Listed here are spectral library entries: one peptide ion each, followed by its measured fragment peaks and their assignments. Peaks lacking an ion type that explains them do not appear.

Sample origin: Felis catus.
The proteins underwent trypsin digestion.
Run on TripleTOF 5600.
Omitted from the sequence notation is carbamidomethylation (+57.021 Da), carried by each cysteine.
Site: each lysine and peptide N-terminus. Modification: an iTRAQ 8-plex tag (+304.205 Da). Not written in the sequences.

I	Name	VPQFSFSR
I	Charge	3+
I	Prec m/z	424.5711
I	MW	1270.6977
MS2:
112.087: I = 926 "immonium R-NH3";
175.120: I = 3848 "y1";
262.147: I = 1190 "y2";
404.282: I = 9999 "b1";
409.223: I = 1587 "y3";
479.234: I = 773 "y4-NH3";
496.246: I = 2513 "y4";
643.314: I = 4920 "y5";
753.358: I = 661 "y6-H2O";
754.360: I = 1190 "y6-NH3";
868.436: I = 2815 "y7"
END
Match confidence: secure

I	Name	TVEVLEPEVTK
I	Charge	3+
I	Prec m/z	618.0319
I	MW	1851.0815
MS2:
102.055: I = 353 "immonium E";
183.114: I = 356 "internal-VT-H2O";
199.108: I = 1594 "internal-EP-CO";
201.124: I = 430 "internal-VT";
209.091: I = 285 "internal-EP-H2O";
227.104: I = 2566 "internal-EP";
305.210: I = 669 "intact tag";
326.172: I = 445 "internal-PEV";
406.259: I = 1451 "b1";
451.315: I = 1627 "y1";
487.313: I = 712 "b2-H2O";
505.326: I = 1515 "b2";
552.365: I = 2705 "y2";
606.376: I = 670 "a3";
616.355: I = 250 "b3-H2O";
634.368: I = 9999 "b3";
651.433: I = 1510 "y3";
705.441: I = 770 "a4";
715.417: I = 236 "b4-H2O";
733.439: I = 4790 "b4";
762.473: I = 188 "y4-H2O";
780.466: I = 466 "y4";
846.523: I = 1489 "b5";
877.527: I = 199 "y5";
975.576: I = 936 "b6";
988.566: I = 177 "y6-H2O"
END
Match confidence: secure

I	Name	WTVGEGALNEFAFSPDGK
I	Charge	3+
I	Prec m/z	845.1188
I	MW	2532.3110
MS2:
244.092: I = 3332 "internal-GEG";
305.211: I = 3029 "intact tag";
391.159: I = 1898 "internal-NEF";
491.284: I = 3051 "b1";
592.340: I = 4492 "b2";
623.362: I = 3715 "y3";
691.395: I = 2451 "b3";
720.412: I = 6772 "y4";
877.472: I = 2505 "b5";
934.489: I = 4543 "b6";
954.517: I = 2434 "y6";
1005.527: I = 9999 "b7";
1118.605: I = 4240 "b8";
1214.661: I = 1980 "b9-H2O";
1361.709: I = 4023 "b10"
END
Match confidence: probable

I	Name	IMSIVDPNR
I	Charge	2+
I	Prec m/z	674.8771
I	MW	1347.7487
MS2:
158.093: I = 156 "y1-NH3";
175.119: I = 973 "y1";
212.102: I = 293 "internal-PN";
272.137: I = 364 "y2-NH3";
305.212: I = 653 "intact tag";
368.205: I = 381 "y3-H2O";
369.190: I = 1260 "y3-NH3";
386.216: I = 9999 "y3";
390.296: I = 529 "a1";
418.294: I = 2459 "b1";
484.219: I = 246 "y4-NH3";
501.246: I = 144 "y4";
521.337: I = 140 "a2";
549.329: I = 441 "b2";
600.305: I = 224 "y5";
618.354: I = 240 "b3-H2O";
636.368: I = 798 "b3";
721.461: I = 152 "a4";
731.443: I = 223 "b4-H2O";
749.466: I = 320 "b4";
800.435: I = 249 "y7";
848.519: I = 341 "b5";
931.476: I = 1737 "y8";
963.548: I = 3469 "b6";
1348.755: I = 3186 "precursor"
END
Match confidence: secure

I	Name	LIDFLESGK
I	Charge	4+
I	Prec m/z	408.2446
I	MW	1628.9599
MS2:
305.216: I = 1616 "intact tag";
390.306: I = 2054 "a1";
418.296: I = 9999 "b1";
451.315: I = 2898 "y1";
508.335: I = 4201 "y2";
531.388: I = 1549 "b2";
595.367: I = 2990 "y3";
646.412: I = 6733 "b3";
706.400: I = 1515 "y4-H2O";
765.482: I = 1279 "a4";
793.483: I = 2284 "b4";
837.512: I = 572 "y5"
END
Match confidence: secure